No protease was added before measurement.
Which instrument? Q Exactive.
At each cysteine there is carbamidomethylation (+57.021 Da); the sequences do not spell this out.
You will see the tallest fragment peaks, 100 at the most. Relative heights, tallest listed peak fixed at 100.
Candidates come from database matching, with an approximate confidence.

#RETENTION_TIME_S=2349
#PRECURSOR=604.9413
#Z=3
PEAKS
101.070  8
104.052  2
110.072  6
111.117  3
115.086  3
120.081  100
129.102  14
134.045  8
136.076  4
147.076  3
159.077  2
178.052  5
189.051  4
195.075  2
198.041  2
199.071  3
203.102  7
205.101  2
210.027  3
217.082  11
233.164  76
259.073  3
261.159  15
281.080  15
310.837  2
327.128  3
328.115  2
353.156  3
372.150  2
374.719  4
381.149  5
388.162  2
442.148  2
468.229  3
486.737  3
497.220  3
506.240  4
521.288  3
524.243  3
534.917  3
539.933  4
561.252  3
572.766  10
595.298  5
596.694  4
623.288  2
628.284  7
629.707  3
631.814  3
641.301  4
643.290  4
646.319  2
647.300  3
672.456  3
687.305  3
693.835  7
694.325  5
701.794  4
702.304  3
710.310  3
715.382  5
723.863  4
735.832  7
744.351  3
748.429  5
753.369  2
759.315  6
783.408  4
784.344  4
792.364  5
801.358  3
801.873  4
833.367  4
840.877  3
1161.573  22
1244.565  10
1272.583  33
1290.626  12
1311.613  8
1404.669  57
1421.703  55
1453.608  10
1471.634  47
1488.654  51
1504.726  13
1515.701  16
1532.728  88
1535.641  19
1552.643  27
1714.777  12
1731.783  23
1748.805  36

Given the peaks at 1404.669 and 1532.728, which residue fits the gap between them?
The spacing comes out at 128.059. That corresponds to glutamine (Q), residue mass 128.059.

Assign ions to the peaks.
134.045 y1, 281.080 y2, 1552.643 y13, 833.367 y14++, 261.159 b2, 641.301 b6, 1161.573 b10, 1290.626 b11, 1404.669 b12, 1532.728 b13, 217.082 y2-CH4SO, 1488.654 y13-CH4SO, 1535.641 y13-NH3, 623.288 b6-H2O, 693.835 b12-H2O++, 694.325 b12-NH3++, 1515.701 b13-NH3, 233.164 a2, 1504.726 a13, 372.150 internal QEN, 381.149 internal GEGH, 521.288 internal HRVQ, 101.070 immonium Q, 104.052 immonium M, 110.072 immonium H, 120.081 immonium F

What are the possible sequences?
FLGEGHHRVQENQM[Oxidation]D
Probability: 99%

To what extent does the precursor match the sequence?
By calculation the m/z is 604.9409, which means an error of +0.6 ppm.

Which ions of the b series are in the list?
b2, b6, b10, b11, b12 and b13.